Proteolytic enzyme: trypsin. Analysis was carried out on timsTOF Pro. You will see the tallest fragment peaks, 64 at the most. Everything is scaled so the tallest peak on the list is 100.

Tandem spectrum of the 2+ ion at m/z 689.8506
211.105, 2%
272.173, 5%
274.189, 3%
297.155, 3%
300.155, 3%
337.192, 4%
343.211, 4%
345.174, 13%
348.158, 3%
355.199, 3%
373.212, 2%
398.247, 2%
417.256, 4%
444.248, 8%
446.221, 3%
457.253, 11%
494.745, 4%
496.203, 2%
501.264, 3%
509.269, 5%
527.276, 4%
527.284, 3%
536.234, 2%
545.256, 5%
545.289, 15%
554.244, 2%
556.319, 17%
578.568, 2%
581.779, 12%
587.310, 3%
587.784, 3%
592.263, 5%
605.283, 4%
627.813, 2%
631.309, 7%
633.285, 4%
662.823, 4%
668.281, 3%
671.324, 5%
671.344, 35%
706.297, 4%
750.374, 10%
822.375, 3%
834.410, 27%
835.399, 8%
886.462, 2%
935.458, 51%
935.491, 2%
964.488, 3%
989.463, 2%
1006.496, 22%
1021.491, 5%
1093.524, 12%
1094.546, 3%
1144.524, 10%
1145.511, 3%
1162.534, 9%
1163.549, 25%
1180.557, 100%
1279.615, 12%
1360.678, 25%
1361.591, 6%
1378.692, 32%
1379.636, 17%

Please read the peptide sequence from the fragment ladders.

Precursor neutral mass is 1377.687 Da (m/z 689.8506, charge state 2+).

In the y series, reading runs from the C-terminus and begins at water plus a proton (19.018):
y2 272.173: +253.155 = a mass that would fit P + R
y3 343.211: +71.038 = A
y4 457.253: +114.042 = N
y5 556.319: +99.066 = V
y6 671.344: +115.025 = D
y7 834.410: +163.066 = Y
y8 935.458: +101.048 = T
y9 1006.496: +71.038 = A
y10 1093.524: +87.028 = S
y11 1180.557: +87.033 = S
y12 1279.615: +99.058 = V
From the final y ion to the whole peptide (MH+): 99.08 = V

b ladder as read from the N-terminus, with a proton (1.007) as the base:
b(n) 373.212: +372.205 = a stretch that the mass alone does not identify
b(n) 444.248: +71.036 = A
b(n) 545.289: +101.041 = T

Sequence with mass gaps: VVSSATYDVNA[gap 253.155].

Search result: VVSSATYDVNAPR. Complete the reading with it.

The gap of 253.155 is PR, calculated 253.154.
Peptide mass: 1377.689 Da (calculated).

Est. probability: 99%
Interpreted peaks: 272.173 = y2; 343.211 = y3; 345.174 = internal VSSA; 355.199 = b4-H2O; 373.212 = b4; 444.248 = b5; 457.253 = y4; 494.745 = y9-H2O++; 527.284 = b6-H2O; 545.289 = b6; 556.319 = y5; 581.779 = y11-H2O++; 631.309 = y12-H2O++; 671.344 = y6; 834.410 = y7; 935.458 = y8; 989.463 = y9-NH3; 1006.496 = y9; 1093.524 = y10; 1162.534 = y11-H2O; 1163.549 = y11-NH3; 1180.557 = y11; 1279.615 = y12; 1378.692 = parent